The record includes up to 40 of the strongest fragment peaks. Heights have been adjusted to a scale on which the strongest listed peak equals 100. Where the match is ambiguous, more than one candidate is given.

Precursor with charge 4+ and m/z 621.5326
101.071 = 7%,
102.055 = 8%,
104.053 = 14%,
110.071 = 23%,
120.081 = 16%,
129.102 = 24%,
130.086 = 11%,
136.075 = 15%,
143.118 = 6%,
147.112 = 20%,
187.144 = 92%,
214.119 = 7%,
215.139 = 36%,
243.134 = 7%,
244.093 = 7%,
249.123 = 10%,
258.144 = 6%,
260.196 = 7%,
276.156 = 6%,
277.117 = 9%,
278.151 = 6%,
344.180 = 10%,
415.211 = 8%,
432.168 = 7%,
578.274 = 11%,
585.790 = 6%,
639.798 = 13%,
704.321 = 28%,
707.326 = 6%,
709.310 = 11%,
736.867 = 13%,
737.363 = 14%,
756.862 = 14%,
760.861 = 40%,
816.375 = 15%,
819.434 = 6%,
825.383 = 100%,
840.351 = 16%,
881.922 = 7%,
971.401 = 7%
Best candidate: VNEAQYRSHLANEMMMYHMK
Posterior probability: 90%
Modified residues: none
Elemental formula: C105H163N31O31S4
Precursor mass error: -0.0 ppm
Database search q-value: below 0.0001
Source protein: cGMP-dependent 3',5'-cyclic phosphodiesterase (PDE2A, O00408)
Protein positions: 557-576
Residues whose order the peaks leave open: V1-N2, E3-E13
Assignments: immonium Q = 101.071; immonium E = 102.055; immonium M = 104.053; immonium H = 110.071; y1-H2O = 129.102; y1-NH3 = 130.086; immonium Y = 136.075; y1 = 147.112; b2 = 214.119; y2 = 278.151; y3 = 415.211; int(MYH) = 432.168; y4 = 578.274; y5 = 709.310; b13 2+ = 756.862; y6 = 840.351; y7 = 971.401

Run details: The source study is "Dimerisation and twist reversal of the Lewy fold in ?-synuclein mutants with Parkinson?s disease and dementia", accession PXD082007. Sample: Homo sapiens. Conditions of this sample: material: brain; extract: sarkosyl-insoluble fraction; clinical group: Parkinson's disease; method: label-free LC-MS/MS, Q Exactive Plus. The proteins had been digested by trypsin. Peptides were fragmented with HCD.